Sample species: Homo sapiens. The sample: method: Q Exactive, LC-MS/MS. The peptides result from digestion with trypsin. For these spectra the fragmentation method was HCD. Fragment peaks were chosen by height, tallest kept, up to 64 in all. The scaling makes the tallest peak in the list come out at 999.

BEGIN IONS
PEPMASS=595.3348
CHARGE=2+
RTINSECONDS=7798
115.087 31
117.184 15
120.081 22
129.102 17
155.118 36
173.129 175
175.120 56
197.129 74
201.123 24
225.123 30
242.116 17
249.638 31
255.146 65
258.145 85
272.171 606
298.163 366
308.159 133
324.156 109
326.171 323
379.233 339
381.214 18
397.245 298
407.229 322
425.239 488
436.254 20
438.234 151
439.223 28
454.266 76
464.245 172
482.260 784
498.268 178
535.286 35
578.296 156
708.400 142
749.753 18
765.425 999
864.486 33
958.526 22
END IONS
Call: [-17.0265]-QLTVGLPPEPR
Estimated confidence: 99%
Not ruled out: none close
Formula: C54H88N14O16; Theoretical neutral mass: 1188.6503 Da; Precursor mass error: +4.0 ppm; Explained intensity: 88%; Bonds covered: 8 of 10; Protein: Phosphorylase b kinase regulatory subunit alpha, liver isoform (PHKA2, P46019); Residues: 850-860; Species: Homo sapiens; Neutral mass: 1188.655 Da; Residues whose order the peaks leave open: Q1-L2, P8-E9
Fragment annotation: {"175.120": "y1", "272.171": "y2", "498.268": "y4", "298.163": "y5 2+", "708.400": "y6", "765.425": "y7", "864.486": "y8", "225.123": "b2", "326.171": "b3", "425.239": "b4", "482.260": "b5", "255.146": "y2-NH3", "578.296": "y5-NH3", "308.159": "b3-H2O", "407.229": "b4-H2O", "464.245": "b5-H2O", "197.129": "a2", "397.245": "a4", "454.266": "a5", "173.129": "TV-CO internal", "201.123": "TV internal", "258.145": "TVG internal", "324.156": "PPE internal"}